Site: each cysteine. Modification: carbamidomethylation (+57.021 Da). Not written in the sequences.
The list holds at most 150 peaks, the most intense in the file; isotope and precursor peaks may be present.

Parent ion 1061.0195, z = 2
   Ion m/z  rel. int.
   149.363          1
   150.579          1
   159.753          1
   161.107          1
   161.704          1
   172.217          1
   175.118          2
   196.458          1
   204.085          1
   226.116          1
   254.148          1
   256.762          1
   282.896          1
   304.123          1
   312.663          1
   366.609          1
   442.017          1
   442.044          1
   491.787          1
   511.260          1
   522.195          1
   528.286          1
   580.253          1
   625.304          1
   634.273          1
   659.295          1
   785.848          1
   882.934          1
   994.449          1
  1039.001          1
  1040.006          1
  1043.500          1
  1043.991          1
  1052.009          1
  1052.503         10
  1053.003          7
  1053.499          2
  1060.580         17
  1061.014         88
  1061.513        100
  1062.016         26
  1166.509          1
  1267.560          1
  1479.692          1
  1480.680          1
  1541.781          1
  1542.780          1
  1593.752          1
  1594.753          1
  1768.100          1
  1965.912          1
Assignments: 175.12 -> y1, 528.29 -> y6, 1541.78 -> y16, 580.25 -> b4, 1267.56 -> b11, 634.27 -> b11(2+), 1479.69 -> b13, 1593.75 -> b14, 511.26 -> y6-NH3, 625.30 -> y7-NH3, 1052.01 -> prec-H2O(2+), 1052.50 -> prec-NH3(2+), 1061.01 -> prec(2+), 226.12 -> internal PAG, 1053.00 -> prec-NH3(2+)+i, 1053.50 -> prec-NH3(2+)+2i, 1061.51 -> prec(2+)+i, 1062.02 -> prec(2+)+2i, 1542.78 -> y16+i, 1594.75 -> b14+i
Candidates, best first:
1. RYMEAQCLTGGLVNPAGAGR, 90%
Formula: C88H145N29O28S2
Precursor error: -0.5 ppm
Cleavages seen: 5 of 19
From protein: Envoplakin-like (LOC115575925, A0A671TZM8)
Precursor neutral mass: 2120.024 Da
Order not fixed by the main ion series: R1-E4, A5-G11, L12-V13, P15-G19

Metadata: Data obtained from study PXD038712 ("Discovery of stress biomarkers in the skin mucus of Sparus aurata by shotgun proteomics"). The biological material was derived from Sparus aurata. Sample conditions: material: skin mucus; treatment: hypoxia. Proteolysis: trypsin. Instrument used: Q Exactive.